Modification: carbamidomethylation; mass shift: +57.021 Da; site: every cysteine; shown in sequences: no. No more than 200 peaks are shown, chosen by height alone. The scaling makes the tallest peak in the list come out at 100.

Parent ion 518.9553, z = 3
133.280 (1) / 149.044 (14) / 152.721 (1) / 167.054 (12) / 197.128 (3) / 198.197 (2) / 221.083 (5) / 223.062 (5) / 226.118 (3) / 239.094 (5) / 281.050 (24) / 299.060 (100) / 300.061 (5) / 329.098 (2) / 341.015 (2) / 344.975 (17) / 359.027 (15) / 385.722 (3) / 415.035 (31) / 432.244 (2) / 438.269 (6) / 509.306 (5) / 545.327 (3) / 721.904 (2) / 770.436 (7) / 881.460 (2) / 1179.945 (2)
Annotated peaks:
ion	m/z
y4	432.24
y5 +L	545.33
y7 +PQ	770.44
y7++	385.72
b2 +(+26.02)-LG	197.13
b4 +IQ	438.27
b5 +A	509.31
Candidate sequences:
#1 (+26.02)-LGIQAFEPQLVEGK (0.40)
Precursor neutral mass: 1553.844 Da

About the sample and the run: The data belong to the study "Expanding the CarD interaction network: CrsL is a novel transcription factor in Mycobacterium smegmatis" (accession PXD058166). Taxon: Mycolicibacterium smegmatis. Digestion protease: trypsin. MS/MS on Orbitrap Fusion Lumos, fragmentation by HCD.